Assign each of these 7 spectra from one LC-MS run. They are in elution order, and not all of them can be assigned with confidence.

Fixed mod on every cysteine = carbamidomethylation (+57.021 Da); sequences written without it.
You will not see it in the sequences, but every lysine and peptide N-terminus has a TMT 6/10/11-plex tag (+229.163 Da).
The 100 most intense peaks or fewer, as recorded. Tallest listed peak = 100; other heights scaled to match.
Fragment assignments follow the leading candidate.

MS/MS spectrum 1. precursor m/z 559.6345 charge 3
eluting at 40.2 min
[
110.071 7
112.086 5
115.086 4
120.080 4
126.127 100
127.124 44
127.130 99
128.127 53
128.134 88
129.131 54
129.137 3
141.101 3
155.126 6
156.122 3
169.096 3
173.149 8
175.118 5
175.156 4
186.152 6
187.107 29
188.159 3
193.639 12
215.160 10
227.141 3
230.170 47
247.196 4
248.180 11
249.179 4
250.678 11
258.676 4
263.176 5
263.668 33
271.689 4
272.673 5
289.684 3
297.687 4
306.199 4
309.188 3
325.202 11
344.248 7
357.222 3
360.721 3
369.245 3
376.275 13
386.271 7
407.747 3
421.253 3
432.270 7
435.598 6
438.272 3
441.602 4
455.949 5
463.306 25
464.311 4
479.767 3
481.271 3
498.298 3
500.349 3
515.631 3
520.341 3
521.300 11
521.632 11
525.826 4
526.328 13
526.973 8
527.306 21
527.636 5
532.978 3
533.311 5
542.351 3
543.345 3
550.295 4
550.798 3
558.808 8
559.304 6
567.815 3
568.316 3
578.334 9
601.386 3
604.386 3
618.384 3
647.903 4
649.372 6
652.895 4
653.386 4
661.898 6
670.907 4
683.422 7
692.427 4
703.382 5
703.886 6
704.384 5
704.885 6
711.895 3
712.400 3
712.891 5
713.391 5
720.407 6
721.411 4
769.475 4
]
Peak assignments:
* 376.275 = y1
* 463.306 = y2
* 578.334 = y3
* 649.372 = y4
* 720.407 = y5
* 386.271 = b1
* 193.639 = b1(2+)
* 271.689 = b2(2+)
* 703.382 = y5-NH3
* 263.176 = b2-NH3(2+)
* 306.199 = b3-H3PO4(2+)
* 526.973 = p-H3PO4(3+)
* 112.086 = Imm-R-NH3
* 120.080 = Imm-F
* 230.170 = tag ion
* 126.127 = tag reporter
* 127.124 = tag reporter
* 127.130 = tag reporter
* 128.127 = tag reporter
* 128.134 = tag reporter
* 129.131 = tag reporter
* 129.137 = tag reporter
* 464.311 = y2 M+1
* 721.411 = y5 M+1
Best hit: RRS[Phospho]FTAADSK
Probability correct: 80%
Also possible: RRSFT[Phospho]AADSK [15%]
Protein match: Solute carrier family 66 member 2 (SLC66A2, Q8N2U9) | Taxon: Homo sapiens

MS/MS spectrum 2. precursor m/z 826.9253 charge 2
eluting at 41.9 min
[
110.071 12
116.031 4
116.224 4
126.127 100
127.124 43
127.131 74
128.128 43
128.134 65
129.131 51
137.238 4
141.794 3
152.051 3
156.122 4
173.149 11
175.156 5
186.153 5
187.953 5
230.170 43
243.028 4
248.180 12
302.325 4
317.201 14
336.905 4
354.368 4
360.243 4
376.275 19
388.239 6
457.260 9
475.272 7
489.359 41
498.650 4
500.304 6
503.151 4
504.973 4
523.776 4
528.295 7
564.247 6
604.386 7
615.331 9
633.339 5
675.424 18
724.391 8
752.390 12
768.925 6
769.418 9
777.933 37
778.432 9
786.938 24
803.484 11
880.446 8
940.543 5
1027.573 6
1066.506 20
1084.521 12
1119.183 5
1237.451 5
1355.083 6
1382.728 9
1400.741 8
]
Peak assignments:
* 376.275 = y1
* 489.359 = y2
* 604.386 = y3
* 675.424 = y4
* 803.484 = y5
* 940.543 = y6
* 1027.573 = y7
* 317.201 = b1
* 388.239 = b2
* 457.260 = b3-H3PO4
* 528.295 = b4-H3PO4
* 615.331 = b5-H3PO4
* 752.390 = b6-H3PO4
* 880.446 = b7-H3PO4
* 1066.506 = b9-H3PO4
* 360.243 = a2
* 777.933 = p-H3PO4(2+)
* 110.071 = Imm-H
* 230.170 = tag ion
* 126.127 = tag reporter
* 127.124 = tag reporter
* 127.131 = tag reporter
* 128.128 = tag reporter
* 128.134 = tag reporter
* 129.131 = tag reporter
* 778.432 = p-H3PO4(2+) M+1
Best hit: SAS[Phospho]ASHQADIK
Probability correct: 65%
Also possible: SASAS[Phospho]HQADIK [30%]
Protein match: Delta(14)-sterol reductase LBR (LBR, Q14739) | Taxon: Homo sapiens

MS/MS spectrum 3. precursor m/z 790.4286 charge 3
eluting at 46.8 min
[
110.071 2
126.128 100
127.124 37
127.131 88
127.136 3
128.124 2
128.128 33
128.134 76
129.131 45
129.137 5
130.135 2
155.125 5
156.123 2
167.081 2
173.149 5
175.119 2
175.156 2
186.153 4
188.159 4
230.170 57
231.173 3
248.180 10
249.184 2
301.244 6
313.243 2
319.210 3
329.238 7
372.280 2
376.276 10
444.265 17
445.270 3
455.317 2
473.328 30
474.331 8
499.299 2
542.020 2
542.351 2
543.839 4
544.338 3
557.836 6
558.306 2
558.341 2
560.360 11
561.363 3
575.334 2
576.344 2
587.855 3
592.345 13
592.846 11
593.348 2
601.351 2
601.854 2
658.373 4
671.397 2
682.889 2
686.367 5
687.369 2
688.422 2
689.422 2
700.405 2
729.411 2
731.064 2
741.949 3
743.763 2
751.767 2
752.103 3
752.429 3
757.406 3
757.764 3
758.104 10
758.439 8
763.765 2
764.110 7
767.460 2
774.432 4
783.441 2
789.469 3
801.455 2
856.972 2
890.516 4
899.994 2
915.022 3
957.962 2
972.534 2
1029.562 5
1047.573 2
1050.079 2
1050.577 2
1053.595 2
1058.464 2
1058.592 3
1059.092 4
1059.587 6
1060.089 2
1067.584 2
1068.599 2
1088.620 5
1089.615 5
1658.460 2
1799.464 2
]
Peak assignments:
* 376.276 = y1
* 473.328 = y2
* 560.360 = y3
* 688.422 = y4
* 890.516 = y6
* 1088.620 = y8
* 329.238 = b1
* 444.265 = b2
* 558.306 = b3
* 686.367 = b4
* 757.406 = b5
* 557.836 = b6(2+)
* 455.317 = y2-H2O
* 542.351 = y3-H2O
* 671.397 = y4-NH3
* 592.345 = b7-H3PO4(2+)
* 899.994 = b13-H3PO4(2+)
* 301.244 = a1
* 658.373 = a4
* 729.411 = a5
* 757.764 = p-H3PO4(3+)
* 230.170 = tag ion
* 126.128 = tag reporter
* 127.124 = tag reporter
* 127.131 = tag reporter
* 127.136 = tag reporter
* 128.124 = tag reporter
* 128.128 = tag reporter
* 128.134 = tag reporter
* 129.131 = tag reporter
* 129.137 = tag reporter
* 130.135 = tag reporter
* 231.173 = tag ion M+1
* 445.270 = b2 M+1
* 474.331 = y2 M+1
* 558.341 = b6(2+) M+1
* 561.363 = y3 M+1
* 592.846 = b7-H3PO4(2+) M+1
* 593.348 = b7-H3PO4(2+) M+2
* 687.369 = b4 M+1
* 689.422 = y4 M+1
* 1089.615 = y8 M+1
Best hit: VDNQAKS[Phospho]PTTTQSPK
Probability correct: 98%
Also possible: nothing close
Molecular formula: C90[13C]12H173N23[15N]3O35P | Explained intensity: 79% | Backbone bonds with an ion: 12 of 14 | Protein match: E3 ubiquitin-protein ligase TRIP12 (TRIP12, Q14669) | Taxon: Homo sapiens

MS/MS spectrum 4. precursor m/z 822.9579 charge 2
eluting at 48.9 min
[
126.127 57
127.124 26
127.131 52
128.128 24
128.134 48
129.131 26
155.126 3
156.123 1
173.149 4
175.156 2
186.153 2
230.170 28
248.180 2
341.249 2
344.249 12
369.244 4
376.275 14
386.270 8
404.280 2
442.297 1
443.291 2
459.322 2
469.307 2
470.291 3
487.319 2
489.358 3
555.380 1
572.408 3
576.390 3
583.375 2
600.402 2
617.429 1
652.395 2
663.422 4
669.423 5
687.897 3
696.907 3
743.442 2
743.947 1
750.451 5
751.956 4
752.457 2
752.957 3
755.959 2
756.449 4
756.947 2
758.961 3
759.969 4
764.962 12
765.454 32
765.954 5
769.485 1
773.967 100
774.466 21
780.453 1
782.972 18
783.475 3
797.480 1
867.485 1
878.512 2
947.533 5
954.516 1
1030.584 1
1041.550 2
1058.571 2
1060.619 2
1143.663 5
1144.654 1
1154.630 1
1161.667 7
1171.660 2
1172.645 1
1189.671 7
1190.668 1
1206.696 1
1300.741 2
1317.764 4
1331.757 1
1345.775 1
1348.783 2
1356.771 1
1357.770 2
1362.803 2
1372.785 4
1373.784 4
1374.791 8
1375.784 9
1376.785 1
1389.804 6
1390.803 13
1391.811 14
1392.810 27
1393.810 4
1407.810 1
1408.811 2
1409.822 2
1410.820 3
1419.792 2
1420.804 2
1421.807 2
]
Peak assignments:
* 376.275 = y1
* 489.358 = y2
* 576.390 = y3
* 663.422 = y4
* 750.451 = y5
* 878.512 = y6
* 386.270 = b1
* 487.319 = b2
* 600.402 = b3
* 947.533 = y7-H3PO4
* 1060.619 = y8-H3PO4
* 1161.667 = y9-H3PO4
* 469.307 = b2-H2O
* 470.291 = b2-NH3
* 583.375 = b3-NH3
* 669.423 = b4-H3PO4
* 797.480 = b5-H3PO4
* 1058.571 = b8-H3PO4
* 1171.660 = b9-H3PO4
* 459.322 = a2
* 572.408 = a3
* 773.967 = p-H3PO4(2+)
* 230.170 = tag ion
* 126.127 = tag reporter
* 127.124 = tag reporter
* 127.131 = tag reporter
* 128.128 = tag reporter
* 128.134 = tag reporter
* 129.131 = tag reporter
* 774.466 = p-H3PO4(2+) M+1
Best hit: RTIS[Phospho]QSSSLK
Probability correct: 99%
Also possible: nothing close
Molecular formula: C61[13C]8H124N17[15N]2O24P | Explained intensity: 62% | Backbone bonds with an ion: 9 of 9 | Protein match: AF4/FMR2 family member 4 (AFF4, Q9UHB7) | Taxon: Homo sapiens

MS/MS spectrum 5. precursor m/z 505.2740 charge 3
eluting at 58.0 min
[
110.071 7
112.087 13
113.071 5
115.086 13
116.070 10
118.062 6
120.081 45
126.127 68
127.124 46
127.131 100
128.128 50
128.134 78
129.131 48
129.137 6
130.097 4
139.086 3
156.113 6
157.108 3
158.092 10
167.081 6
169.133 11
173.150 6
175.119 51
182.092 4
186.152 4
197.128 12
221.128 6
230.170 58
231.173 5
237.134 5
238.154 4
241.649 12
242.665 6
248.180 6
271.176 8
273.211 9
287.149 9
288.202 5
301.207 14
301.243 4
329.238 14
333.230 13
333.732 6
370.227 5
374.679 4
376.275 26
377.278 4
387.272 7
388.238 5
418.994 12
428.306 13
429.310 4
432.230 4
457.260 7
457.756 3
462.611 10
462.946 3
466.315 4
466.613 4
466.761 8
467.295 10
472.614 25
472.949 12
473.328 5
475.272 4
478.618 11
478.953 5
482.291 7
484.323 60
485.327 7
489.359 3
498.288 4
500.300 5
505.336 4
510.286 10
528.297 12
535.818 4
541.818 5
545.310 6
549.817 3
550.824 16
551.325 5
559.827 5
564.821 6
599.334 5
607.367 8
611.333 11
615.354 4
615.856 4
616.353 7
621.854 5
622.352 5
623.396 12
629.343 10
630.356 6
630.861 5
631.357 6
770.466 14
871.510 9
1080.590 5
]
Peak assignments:
* 175.119 = y1
* 288.202 = y2
* 387.272 = y3
* 484.323 = y4
* 242.665 = y4(2+)
* 301.207 = b1
* 388.238 = b2
* 157.108 = y1-H2O
* 158.092 = y1-NH3
* 271.176 = y2-NH3
* 466.315 = y4-H2O
* 467.295 = y4-NH3
* 623.396 = y5-NH3
* 770.466 = y6-NH3
* 871.510 = y7-NH3
* 370.227 = b2-H2O
* 457.260 = b3-H3PO4
* 528.297 = b4-H3PO4
* 629.343 = b5-H3PO4
* 466.761 = b7-H3PO4(2+)
* 564.821 = b9-H3PO4(2+)
* 273.211 = a1
* 472.614 = p-H3PO4(3+)
* 500.300 = internal-FRPV
* 112.087 = Imm-R-NH3
* 120.081 = Imm-F
* 230.170 = tag ion
* 126.127 = tag reporter
* 127.124 = tag reporter
* 127.131 = tag reporter
* 128.128 = tag reporter
* 128.134 = tag reporter
* 129.131 = tag reporter
* 129.137 = tag reporter
* 231.173 = tag ion M+1
* 472.949 = p-H3PO4(3+) M+1
* 485.327 = y4 M+1
Best hit: ASS[Phospho]ATFRPVIR
Probability correct: 75%
Also possible: ASSAT[Phospho]FRPVIR [15%]; AS[Phospho]SATFRPVIR [5%]
Protein match: Centrosomal protein of 170 kDa protein B (CEP170B, Q9Y4F5) | Taxon: Homo sapiens

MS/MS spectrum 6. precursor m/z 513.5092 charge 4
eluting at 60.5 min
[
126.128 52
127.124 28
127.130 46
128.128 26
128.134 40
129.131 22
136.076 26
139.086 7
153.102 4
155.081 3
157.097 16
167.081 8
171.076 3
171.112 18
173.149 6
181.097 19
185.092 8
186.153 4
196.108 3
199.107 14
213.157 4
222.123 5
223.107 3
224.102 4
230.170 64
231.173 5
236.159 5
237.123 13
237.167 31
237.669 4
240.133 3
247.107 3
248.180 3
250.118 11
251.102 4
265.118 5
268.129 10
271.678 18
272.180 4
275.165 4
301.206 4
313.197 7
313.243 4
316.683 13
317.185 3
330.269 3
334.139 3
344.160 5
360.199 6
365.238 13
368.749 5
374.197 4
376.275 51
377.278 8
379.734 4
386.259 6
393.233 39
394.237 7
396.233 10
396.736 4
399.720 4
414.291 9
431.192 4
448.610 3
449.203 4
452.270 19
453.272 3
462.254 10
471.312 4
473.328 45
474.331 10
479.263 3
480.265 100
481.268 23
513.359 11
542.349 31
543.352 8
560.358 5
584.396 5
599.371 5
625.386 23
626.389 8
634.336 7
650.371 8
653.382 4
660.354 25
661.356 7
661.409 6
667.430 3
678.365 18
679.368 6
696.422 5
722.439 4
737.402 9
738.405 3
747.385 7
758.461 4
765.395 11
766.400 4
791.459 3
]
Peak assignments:
* 376.275 = y1
* 473.328 = y2
* 237.167 = y2(2+)
* 560.358 = y3
* 661.409 = y4
* 758.461 = y5
* 379.734 = y5(2+)
* 393.233 = b1
* 480.265 = b2
* 678.365 = b4
* 765.395 = b5
* 542.349 = y3-H2O
* 271.678 = y3-H2O(2+)
* 462.254 = b2-H2O
* 660.354 = b4-H2O
* 747.385 = b5-H2O
* 365.238 = a1
* 452.270 = a2
* 650.371 = a4
* 737.402 = a5
* 157.097 = internal-SP-CO
* 167.081 = internal-SP-H2O
* 171.112 = internal-PT-CO
* 181.097 = internal-PT-H2O
* 185.092 = internal-SP
* 199.107 = internal-PT
* 237.123 = internal-TY-CO
* 247.107 = internal-TY-H2O
* 265.118 = internal-TY
* 449.203 = internal-SPTY
* 136.076 = Imm-Y
* 230.170 = tag ion
* 126.128 = tag reporter
* 127.124 = tag reporter
* 127.130 = tag reporter
* 128.128 = tag reporter
* 128.134 = tag reporter
* 129.131 = tag reporter
* 231.173 = tag ion M+1
* 237.669 = y2(2+) M+1
* 272.180 = y3-H2O(2+) M+1
* 377.278 = y1 M+1
* 394.237 = b1 M+1
* 453.272 = a2 M+1
* 474.331 = y2 M+1
* 481.268 = b2 M+1
* 543.352 = y3-H2O M+1
* 661.356 = b4-H2O M+1
* 679.368 = b4 M+1
* 738.405 = a5 M+1
* 766.400 = b5 M+1
Best hit: YSPTSPTYS[Phospho]PTSPK
Probability correct: 45%
Also possible: YSPTSPT[Phospho]YSPTSPK [25%]; YSPTS[Phospho]PTYSPTSPK [20%]
Protein match: DNA-directed RNA polymerase II subunit RPB1 (POLR2A, P24928) | Taxon: Homo sapiens

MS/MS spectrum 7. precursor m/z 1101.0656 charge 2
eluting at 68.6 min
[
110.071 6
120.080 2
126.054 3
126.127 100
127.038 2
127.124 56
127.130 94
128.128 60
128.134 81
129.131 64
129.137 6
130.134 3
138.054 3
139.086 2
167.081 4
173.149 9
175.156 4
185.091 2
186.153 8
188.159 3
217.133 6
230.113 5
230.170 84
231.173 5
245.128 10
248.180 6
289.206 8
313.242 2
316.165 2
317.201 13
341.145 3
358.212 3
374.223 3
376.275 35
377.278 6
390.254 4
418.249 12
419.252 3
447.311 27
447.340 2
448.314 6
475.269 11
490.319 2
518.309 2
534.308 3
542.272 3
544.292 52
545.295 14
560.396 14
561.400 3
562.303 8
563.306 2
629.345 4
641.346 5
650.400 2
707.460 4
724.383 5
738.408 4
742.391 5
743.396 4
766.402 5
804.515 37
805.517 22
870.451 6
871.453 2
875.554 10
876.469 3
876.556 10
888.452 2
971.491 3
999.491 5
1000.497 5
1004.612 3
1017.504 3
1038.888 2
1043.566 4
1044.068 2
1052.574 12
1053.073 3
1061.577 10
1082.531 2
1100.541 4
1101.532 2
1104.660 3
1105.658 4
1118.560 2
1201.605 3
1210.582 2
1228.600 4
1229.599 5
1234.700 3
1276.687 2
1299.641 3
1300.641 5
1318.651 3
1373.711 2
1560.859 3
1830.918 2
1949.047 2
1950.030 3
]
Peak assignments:
* 376.275 = y1
* 447.311 = y2
* 560.396 = y3
* 707.460 = y4
* 804.515 = y5
* 875.554 = y6
* 1104.660 = y8
* 317.201 = b1
* 418.249 = b2
* 475.269 = b3
* 562.303 = b4
* 544.292 = b4-H2O
* 641.346 = b5-H2O
* 742.391 = b6-H3PO4
* 870.451 = b7-H3PO4
* 999.491 = b8-H3PO4
* 1228.600 = b10-H3PO4
* 1299.641 = b11-H3PO4
* 289.206 = a1
* 390.254 = a2
* 534.308 = a4
* 167.081 = internal-SP-H2O
* 185.091 = internal-SP
* 217.133 = internal-PF-CO
* 230.113 = internal-TQ
* 245.128 = internal-PF
* 316.165 = internal-APF
* 358.212 = internal-PFI
* 120.080 = Imm-F
* 230.170 = tag ion
* 126.127 = tag reporter
* 127.124 = tag reporter
* 127.130 = tag reporter
* 128.128 = tag reporter
* 128.134 = tag reporter
* 129.131 = tag reporter
* 129.137 = tag reporter
* 130.134 = tag reporter
* 231.173 = tag ion M+1
* 377.278 = y1 M+1
* 419.252 = b2 M+1
* 448.314 = y2 M+1
* 545.295 = b4-H2O M+1
* 561.400 = y3 M+1
* 563.306 = b4 M+1
* 743.396 = b6-H3PO4 M+1
* 805.517 = y5 M+1
* 871.453 = b7-H3PO4 M+1
* 876.556 = y6 M+1
* 1000.497 = b8-H3PO4 M+1
* 1229.599 = b10-H3PO4 M+1
Best hit: STGSPT[Phospho]QETQAPFIAK
Probability correct: 50%
Also possible: STGSPTQET[Phospho]QAPFIAK [35%]; STGS[Phospho]PTQETQAPFIAK [15%]
Protein match: Isoform 2 of Zinc finger protein 185 (ZNF185, O15231-2) | Taxon: Homo sapiens

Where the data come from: The specimen is from Homo sapiens. Peptides were produced with trypsin as the protease. MS/MS acquired on Q Exactive.